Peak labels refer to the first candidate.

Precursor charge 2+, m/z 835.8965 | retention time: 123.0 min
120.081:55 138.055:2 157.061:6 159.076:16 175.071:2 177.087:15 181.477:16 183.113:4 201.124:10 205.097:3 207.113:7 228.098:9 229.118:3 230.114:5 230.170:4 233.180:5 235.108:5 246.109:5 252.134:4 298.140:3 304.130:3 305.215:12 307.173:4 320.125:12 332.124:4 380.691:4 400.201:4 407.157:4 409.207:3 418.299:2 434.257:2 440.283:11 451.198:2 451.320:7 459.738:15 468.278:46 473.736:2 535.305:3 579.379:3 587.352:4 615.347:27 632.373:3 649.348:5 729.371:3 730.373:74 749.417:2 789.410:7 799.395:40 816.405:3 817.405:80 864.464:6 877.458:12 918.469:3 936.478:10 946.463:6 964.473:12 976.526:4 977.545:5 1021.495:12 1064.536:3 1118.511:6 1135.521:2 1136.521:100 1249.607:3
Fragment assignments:
- y2+ +SA, 177.087
- b1+ +(tmtpro)-Y, 468.278
- b2+ +F, 615.347
- b3+ +D, 730.373
- b4+ +S, 817.405
- b5+ +F, 964.473
- b6+ +G, 1021.495
- b7+ +D, 1136.521
- b8+ +L, 1249.607
- y2-H2O+, 159.076
- y3-H2O+, 230.114
- b4-H2O+, 799.395
- b5-H2O+, 946.463
- b7-H2O+, 1118.511
- a1+, 440.283
- a2+, 587.352
- a4+, 789.410
- a5+, 936.478
- SS-H2O internal, 157.061
- SS internal, 175.071
- LS-H2O internal, 183.113
- LS internal, 201.124
- FG internal, 205.097
- SF-CO internal, 207.113
- SSA-H2O internal, 228.098
- DL internal, 229.118
- SF internal, 235.108
- SSA internal, 246.109
- FGD internal, 320.125
- DSFG internal, 407.157
- immonium F, 120.081
- whole tag, 305.215
Match: (tmtpro)-YFDSFGDLSSASA
Assignment confidence: 0.99
Modifications: a TMTpro tag on the N-terminus; Matched intensity: 81%

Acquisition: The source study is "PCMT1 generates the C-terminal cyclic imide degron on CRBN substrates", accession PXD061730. Species listed for the study: Homo sapiens and Mus musculus. Conditions of this sample: run type: fraction series; material: hippocampus; tmt channels: wild type and Crbn knockout mice (4 each); fraction: 7. Digestion of the proteins employed trypsin. MS/MS on Orbitrap Eclipse, fragmentation by HCD.